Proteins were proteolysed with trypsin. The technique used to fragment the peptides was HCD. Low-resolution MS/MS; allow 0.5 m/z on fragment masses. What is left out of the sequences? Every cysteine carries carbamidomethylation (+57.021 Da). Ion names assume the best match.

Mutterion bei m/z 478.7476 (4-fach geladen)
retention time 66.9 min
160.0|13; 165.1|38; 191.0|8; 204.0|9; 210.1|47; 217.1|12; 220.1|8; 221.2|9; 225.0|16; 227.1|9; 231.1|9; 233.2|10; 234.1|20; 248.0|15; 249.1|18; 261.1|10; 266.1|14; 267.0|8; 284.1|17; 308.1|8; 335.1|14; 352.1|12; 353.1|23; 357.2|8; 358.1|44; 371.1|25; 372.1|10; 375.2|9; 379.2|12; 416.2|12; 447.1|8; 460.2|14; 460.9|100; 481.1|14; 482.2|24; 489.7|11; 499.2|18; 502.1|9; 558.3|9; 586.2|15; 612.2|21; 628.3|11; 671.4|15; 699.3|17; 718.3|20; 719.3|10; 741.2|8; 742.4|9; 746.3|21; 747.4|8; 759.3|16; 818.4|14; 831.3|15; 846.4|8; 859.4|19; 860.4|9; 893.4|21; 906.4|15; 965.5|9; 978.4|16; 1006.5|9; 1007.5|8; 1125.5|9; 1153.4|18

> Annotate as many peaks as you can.
234.1 y2+ +SK, 371.1 y3+ +H, 499.2 y4+ +Q, 612.2 y5+ +I, 759.3 y6+ +F, 906.4 y7+ +F, 308.1 b2+ +FC, 379.2 b3+ +A, 746.3 b6+ +NRP, 893.4 b7+ +F, 447.1 b7++, 1006.5 b8+ +L, 1153.4 b9+ +F, 353.1 y3-H2O+, 482.2 y4-NH3+, 741.2 y6-H2O+, 718.3 a6+, 747.4 b6+ 13C

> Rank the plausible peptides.
FCANRPFLFFIQHSK, secure, 99%

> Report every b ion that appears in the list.
b2, b3, b6, b7, b8 and b9.

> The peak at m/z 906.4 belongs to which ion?
The annotation at m/z 906.4 is y7+, which stands for the last 7 residues (FFIQHSK), charge 1+.

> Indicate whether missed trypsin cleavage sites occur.
Zero missed sites.

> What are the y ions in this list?
y2, y3, y4, y5, y6 and y7.